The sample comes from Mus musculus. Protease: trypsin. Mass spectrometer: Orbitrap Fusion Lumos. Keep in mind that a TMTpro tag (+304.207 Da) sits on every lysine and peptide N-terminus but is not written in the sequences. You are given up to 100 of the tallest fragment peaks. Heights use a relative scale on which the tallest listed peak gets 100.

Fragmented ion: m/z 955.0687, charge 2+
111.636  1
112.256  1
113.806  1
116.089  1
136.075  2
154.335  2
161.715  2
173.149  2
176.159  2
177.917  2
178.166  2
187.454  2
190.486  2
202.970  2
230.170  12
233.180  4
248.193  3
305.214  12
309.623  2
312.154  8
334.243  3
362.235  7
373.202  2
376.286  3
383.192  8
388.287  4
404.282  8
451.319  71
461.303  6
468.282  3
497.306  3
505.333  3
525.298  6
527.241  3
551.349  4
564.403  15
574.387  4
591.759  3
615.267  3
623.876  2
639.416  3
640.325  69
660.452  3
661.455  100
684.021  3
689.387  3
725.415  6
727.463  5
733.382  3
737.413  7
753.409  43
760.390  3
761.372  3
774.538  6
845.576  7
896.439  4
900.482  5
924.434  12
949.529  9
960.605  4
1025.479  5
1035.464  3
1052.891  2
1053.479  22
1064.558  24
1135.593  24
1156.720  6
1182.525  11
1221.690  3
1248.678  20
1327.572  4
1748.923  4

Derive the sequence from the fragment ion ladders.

The precursor appears at m/z 955.0687 with charge 2+; its neutral mass is 1908.123 Da.

y ions read from the C-terminal end; the starting point is water plus a proton (19.018):
y1 451.319: +432.301 = K(+304.21)
y2 564.403: +113.084 = L/I
y3 661.455: +97.052 = P
y4 774.538: +113.083 = L/I
y5 845.576: +71.038 = A
y6 960.605: +115.029 = D
y8 1156.720: +196.115 = possibly P + V (order not shown)
Mass difference, last y ion to MH+: 752.41 = a gap, not read here

The b series goes from the N-terminus, and its starting value is a proton (1.007):
b1 362.235: +361.228 = G with the terminal +304.21
b2 525.298: +163.063 = Y
b3 640.325: +115.027 = D
b4 753.409: +113.084 = L/I
b6 949.529: +196.120 = possibly P + V (order not shown)
b7 1064.558: +115.029 = D
b8 1135.593: +71.035 = A
b9 1248.678: +113.085 = L/I
Remainder from the last b ion to MH+ minus water: 642.44 = a gap, not read here

These singly charged ions give only part of the sequence: GYDL[196.120 Da]DALPLK. Each L may be isoleucine.

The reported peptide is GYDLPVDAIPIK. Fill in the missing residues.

196.120: PV, 196.121 by calculation
The peptide's calculated mass is 1908.122 Da.

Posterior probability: 99%
Identified fragments:
  136.08 Imm-Y
  305.21 intact tag
  312.15 int. PVD
  334.24 a1
  362.24 b1
  383.19 int. PVDA
  451.32 y1
  497.31 a2
  525.30 b2
  564.40 y2
  640.33 b3
  661.46 y3
  725.42 a4
  753.41 b4
  774.54 y4
  845.58 y5
  949.53 b6
  960.61 y6
  1064.56 b7
  1135.59 b8
  1156.72 y8
  1248.68 b9